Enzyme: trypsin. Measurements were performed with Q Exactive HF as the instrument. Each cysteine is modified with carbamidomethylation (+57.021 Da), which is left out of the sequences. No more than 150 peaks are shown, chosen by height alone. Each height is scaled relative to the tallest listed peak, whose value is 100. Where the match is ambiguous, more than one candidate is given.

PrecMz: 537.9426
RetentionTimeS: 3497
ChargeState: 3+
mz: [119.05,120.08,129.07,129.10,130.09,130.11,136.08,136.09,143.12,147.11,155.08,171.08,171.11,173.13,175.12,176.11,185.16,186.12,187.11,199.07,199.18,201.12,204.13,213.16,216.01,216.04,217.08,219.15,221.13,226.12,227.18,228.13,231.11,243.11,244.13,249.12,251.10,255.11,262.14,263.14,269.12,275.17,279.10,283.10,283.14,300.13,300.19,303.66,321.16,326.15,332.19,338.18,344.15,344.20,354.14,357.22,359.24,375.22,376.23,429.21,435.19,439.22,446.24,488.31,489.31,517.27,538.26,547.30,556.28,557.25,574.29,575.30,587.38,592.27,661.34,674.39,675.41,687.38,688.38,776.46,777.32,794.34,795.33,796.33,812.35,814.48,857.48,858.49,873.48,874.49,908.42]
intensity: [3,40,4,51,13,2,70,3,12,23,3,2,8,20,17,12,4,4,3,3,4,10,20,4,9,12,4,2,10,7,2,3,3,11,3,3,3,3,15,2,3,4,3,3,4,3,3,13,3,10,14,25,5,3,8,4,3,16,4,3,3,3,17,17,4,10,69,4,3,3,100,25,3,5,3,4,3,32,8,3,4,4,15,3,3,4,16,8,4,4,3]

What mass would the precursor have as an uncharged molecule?
Using (m/z − 1.00728) × 3, the mass is 1610.806 Da.

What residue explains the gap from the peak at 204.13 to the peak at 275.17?
Peak-to-peak difference 71.04; matches alanine (A), residue mass 71.04.

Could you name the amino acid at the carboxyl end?
K (lysine).

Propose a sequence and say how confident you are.
FTAGNTYGLIGANGAGK 0.99

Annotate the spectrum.
574.29 → y7+
136.08 → imm(Y)
129.10 → y1-H2O+
120.08 → imm(F)
687.38 → y8+
147.11 → y1+
204.13 → y2+
446.24 → y5+
857.48 → y10+
795.33 → b8-NH3+
332.19 → y4+
130.09 → y1-NH3+
143.12 → int. GL-CO
243.11 → int. AGN
221.13 → a2+
517.27 → y6+
858.49 → y10+ isotope
688.38 → y8+ isotope
171.11 → int. GL
592.27 → b6+
344.15 → int. TAGN
199.18 → int. LI-CO
275.17 → y3+
794.34 → b8-H2O+
129.07 → int. AG
186.12 → y2-H2O+
300.13 → int. GANG
908.42 → b9-NH3+
249.12 → b2+
429.21 → y5-NH3+
812.35 → b8+
344.20 → y8++
231.11 → b2-H2O+
187.11 → y2-NH3+
227.18 → int. LI
130.11 → y1-H2O+ isotope

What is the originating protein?
ATP-binding cassette domain-containing protein (IGS65_007565, A0AAX1K2G8), residues 24 to 40.

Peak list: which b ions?
b2, b6 and b8.

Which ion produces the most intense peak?
The ion y7+ gives the peak at m/z 574.29; it corresponds to the last 7 residues (GANGAGK), charge 1+.

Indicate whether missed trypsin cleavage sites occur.
No.